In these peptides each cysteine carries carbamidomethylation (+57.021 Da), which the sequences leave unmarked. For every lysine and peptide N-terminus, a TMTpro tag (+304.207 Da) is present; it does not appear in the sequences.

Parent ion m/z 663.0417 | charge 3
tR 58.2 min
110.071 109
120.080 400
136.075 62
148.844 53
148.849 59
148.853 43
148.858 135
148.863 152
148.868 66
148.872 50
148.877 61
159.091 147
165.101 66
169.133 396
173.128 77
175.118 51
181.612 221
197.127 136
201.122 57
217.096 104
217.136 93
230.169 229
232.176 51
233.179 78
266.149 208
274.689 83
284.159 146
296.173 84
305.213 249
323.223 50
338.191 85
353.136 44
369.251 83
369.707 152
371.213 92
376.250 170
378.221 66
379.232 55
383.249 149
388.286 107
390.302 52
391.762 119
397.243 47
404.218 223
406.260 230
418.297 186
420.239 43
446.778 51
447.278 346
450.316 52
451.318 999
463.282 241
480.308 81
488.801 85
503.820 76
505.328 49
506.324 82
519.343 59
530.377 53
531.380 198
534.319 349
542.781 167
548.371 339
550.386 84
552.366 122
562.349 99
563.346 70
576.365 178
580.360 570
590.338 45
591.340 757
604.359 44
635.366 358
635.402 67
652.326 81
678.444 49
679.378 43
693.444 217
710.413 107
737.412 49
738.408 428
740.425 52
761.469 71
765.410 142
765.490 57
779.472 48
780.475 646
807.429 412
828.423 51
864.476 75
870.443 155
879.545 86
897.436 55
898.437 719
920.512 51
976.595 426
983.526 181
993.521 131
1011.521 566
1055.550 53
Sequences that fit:
1) TGQFCLPVSLEK: firm
PTMs: only the fixed ones
Formula: C77[13C]14H149N17[15N]4O25S
Taxon: Homo sapiens
Measured neutral mass: 1986.103 Da
Fragment ions: imm. F = 120.080, int(PV-CO) = 169.133, int(SL-CO) = 173.128, int(PV) = 197.127, int(SL) = 201.122, int(PVS-H2O) = 266.149, int(PVS) = 284.159, intact tag = 305.213, int(LPVS) = 397.243, b1 = 406.260, y1 = 451.318, b2 = 463.282, y6 2+ = 488.801, y2-H2O = 562.349, a3 = 563.346, y2 = 580.360, b3 = 591.340, y3 = 693.444, a4 = 710.413, b4 = 738.408, y4 = 780.475, a5 = 870.443, y5 = 879.545, b5 = 898.437, y6 = 976.595, a6 = 983.526, b6 = 1011.521

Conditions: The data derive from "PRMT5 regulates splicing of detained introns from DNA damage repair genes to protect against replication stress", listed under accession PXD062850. The sample originates from Homo sapiens. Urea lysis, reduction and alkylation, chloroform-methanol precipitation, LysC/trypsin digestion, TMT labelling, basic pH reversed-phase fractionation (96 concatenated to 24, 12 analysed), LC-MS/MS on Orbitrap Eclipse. Recorded for this sample: material: Merkel cell carcinoma cells. The protease used was trypsin. Note that the data were acquired on Orbitrap Eclipse with HCD fragmentation.